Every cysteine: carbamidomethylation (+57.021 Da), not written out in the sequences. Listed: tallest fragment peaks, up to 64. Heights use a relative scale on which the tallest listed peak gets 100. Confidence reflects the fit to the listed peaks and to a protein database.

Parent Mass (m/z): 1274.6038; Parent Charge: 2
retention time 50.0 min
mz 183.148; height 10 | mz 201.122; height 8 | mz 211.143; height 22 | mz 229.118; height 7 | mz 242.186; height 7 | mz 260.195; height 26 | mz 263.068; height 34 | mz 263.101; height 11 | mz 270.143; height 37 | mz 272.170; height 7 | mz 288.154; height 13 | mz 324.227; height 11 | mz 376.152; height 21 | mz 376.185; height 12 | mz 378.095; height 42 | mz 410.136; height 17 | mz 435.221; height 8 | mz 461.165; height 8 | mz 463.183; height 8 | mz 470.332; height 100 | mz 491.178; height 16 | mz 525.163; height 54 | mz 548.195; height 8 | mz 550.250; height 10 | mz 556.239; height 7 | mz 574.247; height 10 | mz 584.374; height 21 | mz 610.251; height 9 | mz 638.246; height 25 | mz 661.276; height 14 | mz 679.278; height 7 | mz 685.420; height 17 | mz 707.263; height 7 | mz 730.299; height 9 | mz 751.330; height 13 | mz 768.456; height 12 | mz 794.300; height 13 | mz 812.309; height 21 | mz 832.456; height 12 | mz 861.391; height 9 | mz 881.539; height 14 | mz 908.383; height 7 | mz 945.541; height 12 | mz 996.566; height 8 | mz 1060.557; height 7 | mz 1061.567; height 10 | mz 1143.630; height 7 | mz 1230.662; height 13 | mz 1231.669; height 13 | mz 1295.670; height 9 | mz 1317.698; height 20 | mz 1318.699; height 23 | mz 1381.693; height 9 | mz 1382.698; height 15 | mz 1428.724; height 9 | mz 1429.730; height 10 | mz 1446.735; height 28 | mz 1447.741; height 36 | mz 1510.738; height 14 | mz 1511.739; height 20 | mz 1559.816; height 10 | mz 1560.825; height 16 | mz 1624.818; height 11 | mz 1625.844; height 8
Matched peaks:
260.195,y2
470.332,y4
584.374,y5
685.420,y6
832.456,y7
945.541,y8
1060.557,y9
1381.693,y12
1510.738,y13
288.154,b3
435.221,b4
550.250,b5
812.309,b7
242.186,y2-H2O
768.456,y7-CH4SO
881.539,y8-CH4SO
996.566,y9-CH4SO
1143.630,y10-CH4SO
1230.662,y11-CH4SO
1317.698,y12-CH4SO
1446.735,y13-CH4SO
1559.816,y14-CH4SO
270.143,b3-H2O
679.278,b6-H2O
794.300,b7-H2O
861.391,b8-CH4SO
324.227,int PLL
376.152,int M(+15.99)DL
376.185,int IFD
378.095,int DM(+15.99)D
410.136,int FDM(+15.99)
491.178,int DM(+15.99)DL
525.163,int FDM(+15.99)D
1061.567,y9 isotope
1231.669,y11-CH4SO isotope
1318.699,y12-CH4SO isotope
1447.741,y13-CH4SO isotope
1511.739,y13 isotope
1560.825,y14-CH4SO isotope
Proposed peptide: SSIFDM(+15.99)DLIESSFDLM(+15.99)TNPLLK
Confidence: very strong, 99%
Modified residues: oxidation on M6 and oxidation on M16
Elemental formula: C112H178N24O39S2
Monoisotopic mass: 2547.2124 Da
Precursor error: -7.6 ppm
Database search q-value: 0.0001
Neutral mass: 2547.193 Da

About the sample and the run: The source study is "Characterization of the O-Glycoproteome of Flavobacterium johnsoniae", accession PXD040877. Sample organism: Flavobacterium johnsoniae UW101. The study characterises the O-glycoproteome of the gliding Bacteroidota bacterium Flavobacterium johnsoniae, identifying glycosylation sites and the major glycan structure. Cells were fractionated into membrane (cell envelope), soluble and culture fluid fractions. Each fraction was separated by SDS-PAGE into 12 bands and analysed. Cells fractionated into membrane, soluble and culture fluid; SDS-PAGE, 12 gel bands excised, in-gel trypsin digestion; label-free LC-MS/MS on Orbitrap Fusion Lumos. Proteins were subjected to digestion with trypsin. Instrument: Orbitrap Fusion Lumos.